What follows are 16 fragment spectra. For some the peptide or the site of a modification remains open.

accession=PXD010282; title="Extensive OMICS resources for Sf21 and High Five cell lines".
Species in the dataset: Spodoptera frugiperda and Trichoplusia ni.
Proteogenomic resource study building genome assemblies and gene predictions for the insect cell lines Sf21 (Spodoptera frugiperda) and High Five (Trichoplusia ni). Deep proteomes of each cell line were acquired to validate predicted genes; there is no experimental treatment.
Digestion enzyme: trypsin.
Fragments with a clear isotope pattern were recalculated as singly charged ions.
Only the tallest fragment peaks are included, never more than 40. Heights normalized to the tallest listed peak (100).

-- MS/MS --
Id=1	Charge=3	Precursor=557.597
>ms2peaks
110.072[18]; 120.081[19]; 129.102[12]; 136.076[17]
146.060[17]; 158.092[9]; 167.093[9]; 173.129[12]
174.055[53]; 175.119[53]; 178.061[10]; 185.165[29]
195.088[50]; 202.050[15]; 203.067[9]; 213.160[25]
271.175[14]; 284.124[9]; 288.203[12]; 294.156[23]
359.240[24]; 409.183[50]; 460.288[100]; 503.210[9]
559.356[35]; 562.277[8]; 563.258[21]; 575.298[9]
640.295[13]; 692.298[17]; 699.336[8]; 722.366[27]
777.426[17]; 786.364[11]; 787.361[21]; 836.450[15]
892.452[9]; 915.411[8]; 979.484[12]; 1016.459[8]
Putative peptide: GHVDPGESDW[Dioxidation]VTALR [probable, 90%]
Chemical formula: C71H107N21O26 | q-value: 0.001
Peaks accounted for:
460.288	y4
175.119	y1
195.088	b2
409.183	b4
559.356	y5
359.240	y3
294.156	b3
563.258	b6
110.072	imm. H
692.298	b7
777.426	y6
271.175	y2-NH3
288.203	y2
979.484	y8
203.067	internal SD
892.452	y7
284.124	internal PGE
158.092	y1-NH3
167.093	a2

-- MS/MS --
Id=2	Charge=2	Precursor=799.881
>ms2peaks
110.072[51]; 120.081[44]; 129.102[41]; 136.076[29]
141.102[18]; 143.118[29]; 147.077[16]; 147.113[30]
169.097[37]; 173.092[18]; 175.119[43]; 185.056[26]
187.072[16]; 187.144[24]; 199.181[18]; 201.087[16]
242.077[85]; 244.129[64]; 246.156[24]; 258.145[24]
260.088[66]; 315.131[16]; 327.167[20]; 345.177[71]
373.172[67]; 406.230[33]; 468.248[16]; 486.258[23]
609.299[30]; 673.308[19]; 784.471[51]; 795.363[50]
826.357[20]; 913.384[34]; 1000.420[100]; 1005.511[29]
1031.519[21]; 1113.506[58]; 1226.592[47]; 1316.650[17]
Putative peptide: DSGILLSSSW[Dioxidation]DSTAK [probable, 85%]
Chemical formula: C67H107N17O28 | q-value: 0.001
Peaks accounted for:
1000.420	y9
242.077	b3-H2O
345.177	a4
373.172	b4
260.088	b3
1113.506	y10
1226.592	y11
129.102	y1-H2O
913.384	y8
406.230	y4
147.113	y1
185.056	b2-H2O
258.145	internal SGI
486.258	b5
826.357	y7
173.092	internal TA
468.248	b5-H2O

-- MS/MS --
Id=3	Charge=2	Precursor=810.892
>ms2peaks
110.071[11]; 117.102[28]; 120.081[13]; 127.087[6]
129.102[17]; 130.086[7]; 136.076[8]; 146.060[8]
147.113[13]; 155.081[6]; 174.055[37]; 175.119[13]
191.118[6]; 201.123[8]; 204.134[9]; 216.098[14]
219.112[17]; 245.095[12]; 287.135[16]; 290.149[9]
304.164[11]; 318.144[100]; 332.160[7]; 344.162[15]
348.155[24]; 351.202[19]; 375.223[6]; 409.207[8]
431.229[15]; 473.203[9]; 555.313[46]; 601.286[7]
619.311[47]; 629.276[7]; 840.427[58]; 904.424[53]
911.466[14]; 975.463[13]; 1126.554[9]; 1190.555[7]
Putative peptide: VW[Dioxidation]ISQAPGMPM[Oxidation]VEK [probable, 85%]
Chemical formula: C71H113N17O22S2 | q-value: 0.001
Peaks accounted for:
318.144	b2
840.427	y8-CH4SO
904.424	y8
619.311	y5
555.313	y5-CH4SO
129.102	y1-H2O
287.135	internal SQA
431.229	b3
344.162	internal PM[Oxidation]V
911.466	y9-CH4SO
147.113	y1
975.463	y9
1126.554	y11-CH4SO
473.203	internal PM[Oxidation]VE
290.149	a2
629.276	internal PGMPM[Oxidation]V
1190.555	y11
130.086	y1-NH3
375.223	y3

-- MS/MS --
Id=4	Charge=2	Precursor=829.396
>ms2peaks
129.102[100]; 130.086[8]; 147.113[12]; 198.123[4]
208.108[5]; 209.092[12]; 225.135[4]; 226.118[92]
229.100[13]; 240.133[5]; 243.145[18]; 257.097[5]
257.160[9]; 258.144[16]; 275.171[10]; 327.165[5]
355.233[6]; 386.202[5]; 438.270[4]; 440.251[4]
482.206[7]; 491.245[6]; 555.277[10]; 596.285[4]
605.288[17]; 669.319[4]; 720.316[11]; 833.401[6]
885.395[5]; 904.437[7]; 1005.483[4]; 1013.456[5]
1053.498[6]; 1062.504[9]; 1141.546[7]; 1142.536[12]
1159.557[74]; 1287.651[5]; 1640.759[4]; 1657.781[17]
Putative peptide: C[Pyro-carbamidomethyl]INKPGTALDNSEQK [favoured, 75%]
Peaks accounted for:
129.102	y1-H2O
1159.557	y11
243.145	internal NK
605.288	y5
1657.781	precursor
258.144	y2-NH3
229.100	a2
1142.536	y11-NH3
147.113	y1
720.316	y6
275.171	y2
555.277	internal PGTALD
257.160	y2-H2O
1062.504	y10
130.086	y1-NH3
904.437	y8
482.206	b4-NH3
1141.546	y11-H2O
833.401	y7
1053.498	b10
491.245	y4
257.097	b2
386.202	y3-H2O
1287.651	y12
327.165	internal PGTA
1005.483	y9
596.285	b5
440.251	internal PGTAL

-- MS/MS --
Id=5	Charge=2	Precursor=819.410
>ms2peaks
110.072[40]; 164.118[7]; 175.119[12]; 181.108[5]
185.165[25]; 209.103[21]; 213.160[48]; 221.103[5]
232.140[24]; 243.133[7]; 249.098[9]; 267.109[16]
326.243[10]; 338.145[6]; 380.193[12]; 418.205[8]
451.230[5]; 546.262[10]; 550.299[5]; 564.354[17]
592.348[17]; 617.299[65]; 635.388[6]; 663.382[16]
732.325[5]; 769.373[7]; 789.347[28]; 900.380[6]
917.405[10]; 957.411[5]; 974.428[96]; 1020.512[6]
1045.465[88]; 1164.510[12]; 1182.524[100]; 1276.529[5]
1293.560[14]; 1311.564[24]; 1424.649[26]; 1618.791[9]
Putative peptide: VLLEHAGQGDAGAGEGR isolated at M+1 [secure, 99%]
Chemical formula: C67H109N23O25 | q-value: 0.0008
Peaks accounted for:
1182.524	y13
974.428	y11
1045.465	y12
617.299	y7
213.160	b2
110.072	imm. H
789.347	y9
1424.649	y15
185.165	a2
1311.564	y14
232.140	y2
209.103	internal HA
564.354	a5
592.348	b5
267.109	internal EH
663.382	b6
1293.560	y14-H2O
380.193	internal LEH
175.119	y1
1164.510	y13-H2O
326.243	b3
917.405	y10
546.262	y6
249.098	internal EH-H2O
418.205	y4
243.133	internal LE
769.373	y16++
900.380	y10-NH3
1020.512	b10
635.388	a6
338.145	internal EHA
181.108	internal HA-CO
732.325	y8
451.230	internal LEHA

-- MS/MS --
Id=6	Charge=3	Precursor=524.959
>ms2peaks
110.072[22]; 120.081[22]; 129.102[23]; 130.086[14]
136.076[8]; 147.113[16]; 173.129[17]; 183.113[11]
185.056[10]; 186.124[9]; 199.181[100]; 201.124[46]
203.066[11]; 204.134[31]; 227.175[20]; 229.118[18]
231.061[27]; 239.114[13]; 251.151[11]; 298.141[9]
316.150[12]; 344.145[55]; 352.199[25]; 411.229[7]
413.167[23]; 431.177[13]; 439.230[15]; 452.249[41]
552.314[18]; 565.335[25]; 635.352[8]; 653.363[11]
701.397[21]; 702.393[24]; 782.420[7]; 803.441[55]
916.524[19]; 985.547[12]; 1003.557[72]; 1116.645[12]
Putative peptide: ILDDISITHLTFGK [secure, 99%]
Chemical formula: C72H117N17O22 | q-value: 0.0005
Peaks accounted for:
199.181	a2
1003.557	y9
803.441	y7
344.145	internal LDD
201.124	internal IS
452.249	y4
204.134	y2
231.061	internal DD
565.335	y5
352.199	internal ITH
702.393	y6
129.102	y1-H2O
120.081	imm. F
110.072	imm. H
227.175	b2
916.524	y8
229.118	internal LD
552.314	b10-H2O++
173.129	internal IS-CO
147.113	y1
439.230	internal SITH
130.086	y1-NH3
431.177	internal DDIS
239.114	internal TH
1116.645	y10
985.547	y9-H2O
316.150	internal DIS
203.066	internal DD-CO
183.113	internal IS-H2O
251.151	internal HL
186.124	y2-H2O
298.141	internal DIS-H2O
411.229	y11+++

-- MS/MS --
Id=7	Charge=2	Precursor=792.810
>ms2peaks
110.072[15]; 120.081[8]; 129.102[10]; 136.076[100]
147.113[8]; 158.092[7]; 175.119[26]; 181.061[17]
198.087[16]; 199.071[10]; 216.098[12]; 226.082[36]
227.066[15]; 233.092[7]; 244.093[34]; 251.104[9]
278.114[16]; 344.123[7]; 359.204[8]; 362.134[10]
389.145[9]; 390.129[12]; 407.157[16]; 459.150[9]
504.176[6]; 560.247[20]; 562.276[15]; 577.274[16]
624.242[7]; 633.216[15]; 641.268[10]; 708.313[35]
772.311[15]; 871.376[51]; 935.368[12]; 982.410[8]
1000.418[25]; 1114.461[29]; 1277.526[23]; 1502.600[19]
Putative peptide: QDYNEYMW[Dioxidation]TM[Oxidation]R [probable, 85%]
Chemical formula: C67H93N17O24S2 | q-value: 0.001
Peaks accounted for:
136.076	imm. Y
871.376	y6-CH4SO
226.082	b2-H2O
708.313	y5-CH4SO
244.093	b2
1114.461	y8-CH4SO
175.119	y1
1000.418	y7-CH4SO
1277.526	y9-CH4SO
278.114	internal YN
577.274	y4-CH4SO
407.157	b3
772.311	y5
633.216	b5-NH3
227.066	b2-NH3
216.098	a2
935.368	y6
390.129	b3-NH3
641.268	y4
389.145	b3-H2O
359.204	y3-CH4SO
158.092	y1-NH3
624.242	y4-NH3
504.176	b4-NH3

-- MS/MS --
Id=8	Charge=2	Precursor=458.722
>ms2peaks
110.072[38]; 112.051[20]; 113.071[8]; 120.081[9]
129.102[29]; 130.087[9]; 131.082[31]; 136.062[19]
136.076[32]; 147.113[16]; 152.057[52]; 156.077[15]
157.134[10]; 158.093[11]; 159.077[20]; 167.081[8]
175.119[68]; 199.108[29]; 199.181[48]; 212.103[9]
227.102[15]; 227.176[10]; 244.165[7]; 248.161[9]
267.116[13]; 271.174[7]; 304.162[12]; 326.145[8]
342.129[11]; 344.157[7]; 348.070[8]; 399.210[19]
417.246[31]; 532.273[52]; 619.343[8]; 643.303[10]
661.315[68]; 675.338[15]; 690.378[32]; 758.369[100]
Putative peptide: ASPEDLER [secure, 99%]
Chemical formula: C37H61N11O16 | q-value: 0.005
Peaks accounted for:
758.369	y6
175.119	y1
661.315	y5
532.273	y4
417.246	y3
131.082	a2
199.108	internal PE-CO
159.077	b2
227.102	internal PE
304.162	y2
342.129	internal PED
158.093	y1-NH3
643.303	y5-H2O

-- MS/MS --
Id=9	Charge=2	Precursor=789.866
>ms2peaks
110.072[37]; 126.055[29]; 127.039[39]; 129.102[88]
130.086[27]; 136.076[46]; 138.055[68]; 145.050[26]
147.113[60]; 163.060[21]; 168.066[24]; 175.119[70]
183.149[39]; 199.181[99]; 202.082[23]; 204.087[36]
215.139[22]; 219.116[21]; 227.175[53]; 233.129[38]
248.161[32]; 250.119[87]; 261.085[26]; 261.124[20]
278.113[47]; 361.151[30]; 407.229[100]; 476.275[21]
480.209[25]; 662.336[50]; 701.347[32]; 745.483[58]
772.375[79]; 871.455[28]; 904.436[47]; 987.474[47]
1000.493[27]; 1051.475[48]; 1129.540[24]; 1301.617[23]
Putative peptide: NYTAEEVATEN[Ammonia-loss]GAVK [favoured, 70%]
Peaks accounted for:
129.102	y1-H2O
250.119	a2
772.375	y8
147.113	y1
278.113	b2
136.076	imm. Y
701.347	y7
361.151	b3-H2O
871.455	y9
130.086	y1-NH3
1000.493	y10
261.085	b2-NH3
1129.540	y11
1301.617	y13

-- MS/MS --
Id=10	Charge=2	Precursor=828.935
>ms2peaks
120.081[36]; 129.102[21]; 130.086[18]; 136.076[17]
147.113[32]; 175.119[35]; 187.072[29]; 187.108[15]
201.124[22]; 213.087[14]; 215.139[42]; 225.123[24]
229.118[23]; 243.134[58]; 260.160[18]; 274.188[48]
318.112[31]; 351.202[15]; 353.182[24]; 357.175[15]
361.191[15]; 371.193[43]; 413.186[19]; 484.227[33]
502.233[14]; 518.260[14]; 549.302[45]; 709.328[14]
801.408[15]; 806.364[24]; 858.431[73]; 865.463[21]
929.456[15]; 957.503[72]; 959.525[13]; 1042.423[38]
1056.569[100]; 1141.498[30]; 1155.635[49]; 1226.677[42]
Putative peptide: EGMIAVVVGTITN[Ammonia-loss]DVR [favoured, 70%]
Peaks accounted for:
1056.569	y10
858.431	y8
957.503	b10
1155.635	y11
274.188	y2
1226.677	y12
215.139	internal TI
175.119	y1
484.227	b5-H2O
318.112	b3
187.072	b2
413.186	b4-H2O
801.408	y7
502.233	b5

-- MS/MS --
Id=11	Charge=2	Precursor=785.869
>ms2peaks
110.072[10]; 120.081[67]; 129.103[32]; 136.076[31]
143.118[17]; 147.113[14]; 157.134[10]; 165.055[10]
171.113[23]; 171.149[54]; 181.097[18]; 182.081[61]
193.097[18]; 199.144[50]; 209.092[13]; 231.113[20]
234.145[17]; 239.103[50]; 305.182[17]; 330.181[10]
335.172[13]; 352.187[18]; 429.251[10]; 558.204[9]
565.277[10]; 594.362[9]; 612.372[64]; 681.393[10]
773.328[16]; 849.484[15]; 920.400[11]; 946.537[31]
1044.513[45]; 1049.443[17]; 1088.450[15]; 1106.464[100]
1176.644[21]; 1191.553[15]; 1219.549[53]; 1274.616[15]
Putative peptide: KPETDDSFEGILGY [secure, 99%]
Chemical formula: C70H103N15O26 | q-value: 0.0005
Peaks accounted for:
1106.464	b10
120.081	imm. F
182.081	y1
1219.549	b11
239.103	y2
136.076	imm. Y
171.113	internal GI
352.187	y3
1049.443	b9
143.118	internal GI-CO
773.328	b7
1191.553	a11
1088.450	b10-H2O
920.400	b8
558.204	internal PETDD

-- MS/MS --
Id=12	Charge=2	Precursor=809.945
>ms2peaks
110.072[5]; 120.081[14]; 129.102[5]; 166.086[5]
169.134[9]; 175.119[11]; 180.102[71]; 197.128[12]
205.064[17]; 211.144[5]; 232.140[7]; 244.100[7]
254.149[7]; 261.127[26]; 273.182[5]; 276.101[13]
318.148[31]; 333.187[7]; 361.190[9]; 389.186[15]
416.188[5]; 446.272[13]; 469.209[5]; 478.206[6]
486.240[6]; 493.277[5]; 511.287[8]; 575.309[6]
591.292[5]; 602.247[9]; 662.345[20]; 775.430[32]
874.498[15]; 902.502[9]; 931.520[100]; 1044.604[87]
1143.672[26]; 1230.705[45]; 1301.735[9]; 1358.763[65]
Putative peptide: LM[Oxidation]GASVLGVLSELTGR [secure, 99%]
Chemical formula: C69H123N19O23S | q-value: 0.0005
Peaks accounted for:
931.520	y9
1044.604	y10
1358.763	y14
1230.705	y12
775.430	y7
318.148	b3
1143.672	y11
261.127	b2
662.345	y6
205.064	internal M[Oxidation]G
874.498	y8
389.186	b4
276.101	internal M[Oxidation]GA
446.272	y4
197.128	b2-CH4SO
175.119	y1
361.190	a4
1301.735	y13
511.287	b6-CH4SO
333.187	y3
232.140	y2
254.149	b3-CH4SO
575.309	y5

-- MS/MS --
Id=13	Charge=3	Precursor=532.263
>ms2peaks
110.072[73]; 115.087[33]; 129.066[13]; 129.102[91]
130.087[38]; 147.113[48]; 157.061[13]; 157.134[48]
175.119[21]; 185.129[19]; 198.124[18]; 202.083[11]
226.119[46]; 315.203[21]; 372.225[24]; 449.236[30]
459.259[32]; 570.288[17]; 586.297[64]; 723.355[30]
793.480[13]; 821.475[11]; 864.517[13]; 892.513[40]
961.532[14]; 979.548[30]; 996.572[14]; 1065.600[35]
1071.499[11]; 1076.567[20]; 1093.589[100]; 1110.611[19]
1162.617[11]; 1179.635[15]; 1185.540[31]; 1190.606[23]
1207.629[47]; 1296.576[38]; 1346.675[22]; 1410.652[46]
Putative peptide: LAPQNSAW[Trp->Kynurenin]HHGSGTK [probable, 85%]
Chemical formula: C68H103N23O22 | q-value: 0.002
Peaks accounted for:
129.102	y1-H2O
110.072	imm. H
586.297	y6
147.113	y1
157.134	a2
1410.652	y13
1296.576	y12-NH3
130.087	y1-NH3
1185.540	y11
449.236	y5
723.355	y7
185.129	b2
202.083	internal GSG
1071.499	y10

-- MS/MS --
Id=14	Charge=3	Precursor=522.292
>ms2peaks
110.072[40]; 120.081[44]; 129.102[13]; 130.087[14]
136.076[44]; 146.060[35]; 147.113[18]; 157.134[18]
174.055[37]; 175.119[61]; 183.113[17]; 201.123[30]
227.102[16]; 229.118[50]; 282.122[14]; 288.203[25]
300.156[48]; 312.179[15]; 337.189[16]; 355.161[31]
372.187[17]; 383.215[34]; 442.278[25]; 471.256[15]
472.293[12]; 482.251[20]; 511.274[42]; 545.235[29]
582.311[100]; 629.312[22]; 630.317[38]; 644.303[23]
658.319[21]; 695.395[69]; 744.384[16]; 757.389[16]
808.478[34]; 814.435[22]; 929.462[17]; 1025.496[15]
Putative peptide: VPEQW[Trp->Kynurenin]LLLAQAHR [uncertain, 50%]
Peaks accounted for:
582.311	y5
695.395	y6
175.119	y1
511.274	y4
110.072	imm. H
383.215	y3
808.478	y7
355.161	internal PEQ
545.235	internal PEQW[Trp->Kynurenin]
644.303	b5
658.319	internal PEQW[Trp->Kynurenin]L
757.389	b6
312.179	y2

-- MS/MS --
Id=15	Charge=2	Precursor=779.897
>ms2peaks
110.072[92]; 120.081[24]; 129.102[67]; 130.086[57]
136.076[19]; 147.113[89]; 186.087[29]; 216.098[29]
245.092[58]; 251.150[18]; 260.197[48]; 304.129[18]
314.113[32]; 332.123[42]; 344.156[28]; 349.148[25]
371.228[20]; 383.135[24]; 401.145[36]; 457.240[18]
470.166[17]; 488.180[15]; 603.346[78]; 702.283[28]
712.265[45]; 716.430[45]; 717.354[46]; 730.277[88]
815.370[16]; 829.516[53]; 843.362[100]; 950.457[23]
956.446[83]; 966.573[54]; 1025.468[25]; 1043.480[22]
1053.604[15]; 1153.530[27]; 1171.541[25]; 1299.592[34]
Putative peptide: FN[Ammonia-loss]SSSSHLISQQIK [favoured, 75%]
Peaks accounted for:
843.362	b8
110.072	imm. H
147.113	y1
730.277	b7
956.446	b9
603.346	y5
129.102	y1-H2O
245.092	b2
130.086	y1-NH3
966.573	y8
829.516	y7
260.197	y2
712.265	b7-H2O
716.430	y6
332.123	b3
401.145	b4-H2O
1299.592	b12
314.113	b3-H2O
216.098	internal SQ
702.283	a7
344.156	internal SQQ
1153.530	b11-H2O
1171.541	b11
1025.468	b10-H2O
120.081	imm. F
1043.480	b10
371.228	y3-NH3
304.129	a3
251.150	internal HL
457.240	internal ISQQ
815.370	a8
488.180	b5-H2O
1053.604	y9

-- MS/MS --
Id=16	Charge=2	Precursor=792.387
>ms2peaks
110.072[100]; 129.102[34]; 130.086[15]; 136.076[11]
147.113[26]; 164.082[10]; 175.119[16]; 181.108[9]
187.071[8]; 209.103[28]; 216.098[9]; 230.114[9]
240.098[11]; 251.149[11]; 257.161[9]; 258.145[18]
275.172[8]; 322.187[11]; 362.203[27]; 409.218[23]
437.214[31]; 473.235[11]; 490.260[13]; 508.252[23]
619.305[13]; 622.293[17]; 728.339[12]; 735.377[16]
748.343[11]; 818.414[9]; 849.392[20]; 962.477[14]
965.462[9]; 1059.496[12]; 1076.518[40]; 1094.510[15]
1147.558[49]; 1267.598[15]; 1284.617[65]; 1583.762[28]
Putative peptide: N[Deamidated]AIHANLTEEQSQK [secure, 98%]
Chemical formula: C65H106N20O26 | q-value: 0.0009
Peaks accounted for:
110.072	imm. H
1284.617	y11
1147.558	y10
1076.518	y9
129.102	y1-H2O
437.214	b4
1583.762	precursor
209.103	internal HA
362.203	y3
147.113	y1
508.252	b5
409.218	a4
849.392	y7
258.145	y2-NH3
622.293	b6
735.377	b7
130.086	y1-NH3
1267.598	y11-NH3
1094.510	b10
962.477	y8
619.305	y5
490.260	y4
1059.496	y9-NH3
748.343	y6
251.149	internal IH
322.187	internal AIH
473.235	y4-NH3
181.108	internal HA-CO
216.098	internal QS
965.462	b9
257.161	y2-H2O
818.414	b8-H2O
187.071	b2
275.172	y2